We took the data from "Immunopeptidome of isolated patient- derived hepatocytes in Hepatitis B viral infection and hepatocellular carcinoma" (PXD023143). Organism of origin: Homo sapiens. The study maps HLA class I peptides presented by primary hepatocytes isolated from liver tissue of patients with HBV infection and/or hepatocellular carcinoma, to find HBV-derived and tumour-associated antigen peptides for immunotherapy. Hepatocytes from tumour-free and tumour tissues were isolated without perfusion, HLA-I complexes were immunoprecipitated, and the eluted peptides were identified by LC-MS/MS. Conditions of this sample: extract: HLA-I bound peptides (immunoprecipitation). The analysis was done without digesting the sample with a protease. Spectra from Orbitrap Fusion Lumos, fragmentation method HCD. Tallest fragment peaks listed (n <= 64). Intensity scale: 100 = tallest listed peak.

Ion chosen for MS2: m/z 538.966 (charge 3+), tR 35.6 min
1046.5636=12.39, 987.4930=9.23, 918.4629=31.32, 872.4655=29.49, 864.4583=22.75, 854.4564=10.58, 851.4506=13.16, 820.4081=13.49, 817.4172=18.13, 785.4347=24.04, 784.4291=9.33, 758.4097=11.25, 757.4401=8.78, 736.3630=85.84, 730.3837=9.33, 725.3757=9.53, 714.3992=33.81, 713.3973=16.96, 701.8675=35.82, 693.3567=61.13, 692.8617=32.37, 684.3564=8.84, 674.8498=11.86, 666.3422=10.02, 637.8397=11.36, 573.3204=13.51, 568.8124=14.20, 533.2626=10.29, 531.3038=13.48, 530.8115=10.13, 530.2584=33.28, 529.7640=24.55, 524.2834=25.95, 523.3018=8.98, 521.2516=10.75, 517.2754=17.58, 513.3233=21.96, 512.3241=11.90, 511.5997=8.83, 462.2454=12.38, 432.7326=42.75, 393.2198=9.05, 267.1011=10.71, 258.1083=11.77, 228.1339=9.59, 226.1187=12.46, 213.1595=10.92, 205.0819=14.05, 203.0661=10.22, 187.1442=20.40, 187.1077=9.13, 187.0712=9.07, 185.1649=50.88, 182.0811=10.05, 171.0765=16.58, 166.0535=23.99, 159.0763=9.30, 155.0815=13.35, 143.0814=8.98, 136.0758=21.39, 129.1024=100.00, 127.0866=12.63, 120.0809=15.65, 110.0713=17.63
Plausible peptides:
- VIQEVKTSNVAREAA | 99%
Modified residues: none
Elemental formula: C68H119N21O24
Bonds covered: 9 of 14
Protein's organism: Homo sapiens
Residues whose order the peaks leave open: N9-V10, A11-A15
Ions assigned:
y2-H2O: 143.0814
a2: 185.1649
b2: 213.1595
y5: 517.2754
y11^2: 573.3204
y12^2: 637.8397
y13-H2O^2: 692.8617
y13-NH3^2: 693.3567
y13^2: 701.8675
y7: 730.3837
y14^2: 758.4097
y8: 817.4172
y9: 918.4629
y10: 1046.5636